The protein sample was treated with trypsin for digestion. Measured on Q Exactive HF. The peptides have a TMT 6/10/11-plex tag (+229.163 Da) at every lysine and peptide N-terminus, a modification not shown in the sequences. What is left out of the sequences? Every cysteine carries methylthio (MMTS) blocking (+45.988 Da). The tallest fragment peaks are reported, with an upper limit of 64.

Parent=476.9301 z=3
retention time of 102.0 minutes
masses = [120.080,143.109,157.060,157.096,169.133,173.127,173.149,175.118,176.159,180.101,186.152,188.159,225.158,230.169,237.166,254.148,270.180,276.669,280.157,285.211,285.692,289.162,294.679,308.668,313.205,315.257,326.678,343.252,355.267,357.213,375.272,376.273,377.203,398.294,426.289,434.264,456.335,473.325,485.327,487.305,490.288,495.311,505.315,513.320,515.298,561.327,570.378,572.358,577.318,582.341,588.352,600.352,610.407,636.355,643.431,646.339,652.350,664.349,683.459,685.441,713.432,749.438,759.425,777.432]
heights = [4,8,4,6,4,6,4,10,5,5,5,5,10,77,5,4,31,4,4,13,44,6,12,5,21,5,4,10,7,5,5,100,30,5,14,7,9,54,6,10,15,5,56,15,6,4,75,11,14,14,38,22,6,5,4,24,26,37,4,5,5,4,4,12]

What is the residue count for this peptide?
Residue count: 8.

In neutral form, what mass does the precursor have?
1427.768 Da, from (m/z − 1.00728) × 3.

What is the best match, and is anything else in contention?
M[Oxidation]LSSIM[Oxidation]EK - 99%

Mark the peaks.
whole tag (230.17); y3-64^2+ (294.68); y3^2+ (326.68); y1 (376.27); b1 (377.20); b2-64 (426.29); y2-18 (487.31); b2 (490.29); y2 (505.32); b3-64 (513.32); b3 (577.32); y3-64 (588.35); b4-64 (600.35); a4 (636.36); b4-18 (646.34); y3 (652.35); b4 (664.35); b5-64 (713.43); a5 (749.44); b5-18 (759.43); b5 (777.43)

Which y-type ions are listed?
y1, y2 and y3.

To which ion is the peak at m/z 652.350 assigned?
Ion y3 is the peak at m/z 652.350: the last 3 residues (MEK), charge 1+.